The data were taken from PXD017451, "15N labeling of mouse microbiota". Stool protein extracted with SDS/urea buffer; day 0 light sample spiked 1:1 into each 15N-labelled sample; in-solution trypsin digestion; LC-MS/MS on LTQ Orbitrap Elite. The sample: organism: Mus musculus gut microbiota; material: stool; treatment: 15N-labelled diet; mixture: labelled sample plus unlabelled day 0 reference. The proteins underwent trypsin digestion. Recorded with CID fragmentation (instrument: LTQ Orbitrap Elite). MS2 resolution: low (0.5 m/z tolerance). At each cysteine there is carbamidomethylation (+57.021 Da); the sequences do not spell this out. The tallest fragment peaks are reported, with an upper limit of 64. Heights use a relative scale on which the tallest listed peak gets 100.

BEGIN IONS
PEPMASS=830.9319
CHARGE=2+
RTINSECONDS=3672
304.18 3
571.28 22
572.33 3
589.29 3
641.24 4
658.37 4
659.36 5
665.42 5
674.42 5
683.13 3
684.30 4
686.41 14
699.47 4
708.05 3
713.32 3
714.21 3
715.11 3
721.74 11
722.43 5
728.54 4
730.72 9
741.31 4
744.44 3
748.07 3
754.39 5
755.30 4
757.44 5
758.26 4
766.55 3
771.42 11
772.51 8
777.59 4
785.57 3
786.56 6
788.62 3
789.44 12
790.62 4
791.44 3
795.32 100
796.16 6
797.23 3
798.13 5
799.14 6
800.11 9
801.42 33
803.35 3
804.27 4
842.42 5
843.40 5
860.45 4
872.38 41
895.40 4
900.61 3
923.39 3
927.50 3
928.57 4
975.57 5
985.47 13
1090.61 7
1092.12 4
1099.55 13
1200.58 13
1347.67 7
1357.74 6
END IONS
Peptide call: TVLFTNLAN[Deamidated]DPAVER, 99%
Mass error: +1.5 ppm
Explained intensity: 46%
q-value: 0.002
Residues the ladder does not order: T1-V2, P11-V13, E14-R15
Explained peaks: 304.18 is y2 | 571.28 is y5 | 572.33 is y5 isotope | 658.37 is b6-H2O | 659.36 is b6-NH3 | 674.42 is y12++ | 686.41 is y6 | 730.72 is y13++ | 771.42 is b7-H2O | 789.44 is b7 | 790.62 is b7 isotope | 801.42 is y7 | 842.42 is b8-H2O | 860.45 is b8 | 872.38 is y8 | 975.57 is b9 | 985.47 is y9 | 1090.61 is b10 | 1099.55 is y10 | 1200.58 is y11 | 1347.67 is y12 | 1357.74 is b13